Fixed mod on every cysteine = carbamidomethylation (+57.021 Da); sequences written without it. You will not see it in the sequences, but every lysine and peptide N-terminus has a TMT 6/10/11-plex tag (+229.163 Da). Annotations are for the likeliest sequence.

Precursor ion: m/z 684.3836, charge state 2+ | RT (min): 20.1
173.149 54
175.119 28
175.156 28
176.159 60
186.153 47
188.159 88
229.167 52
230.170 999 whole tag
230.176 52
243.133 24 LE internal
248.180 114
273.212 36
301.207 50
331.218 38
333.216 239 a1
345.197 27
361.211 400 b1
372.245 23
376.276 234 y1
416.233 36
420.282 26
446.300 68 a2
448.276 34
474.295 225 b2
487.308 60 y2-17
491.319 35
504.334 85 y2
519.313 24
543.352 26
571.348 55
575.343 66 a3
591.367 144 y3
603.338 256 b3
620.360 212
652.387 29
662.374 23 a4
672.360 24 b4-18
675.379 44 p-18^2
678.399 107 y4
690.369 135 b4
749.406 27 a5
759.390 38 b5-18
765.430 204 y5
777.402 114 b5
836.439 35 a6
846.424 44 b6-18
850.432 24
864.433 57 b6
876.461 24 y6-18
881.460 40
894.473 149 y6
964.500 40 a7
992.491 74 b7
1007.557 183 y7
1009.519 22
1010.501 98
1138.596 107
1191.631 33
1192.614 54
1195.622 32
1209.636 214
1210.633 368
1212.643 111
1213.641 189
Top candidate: MLESSSQK, 99%
PTMs: only the fixed ones | Chemical formula: C52[13C]8H104N12[15N]2O19S | Calculated mass: 1366.7532 Da | Bonds covered: 7 of 7 | Measured neutral mass: 1366.753 Da | Stretches of unproven order: none

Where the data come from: Species sampled: Rattus norvegicus. Experimental condition: material: whole brain. Enzyme used for proteolysis: trypsin. MS/MS on Orbitrap Fusion, fragmentation by HCD.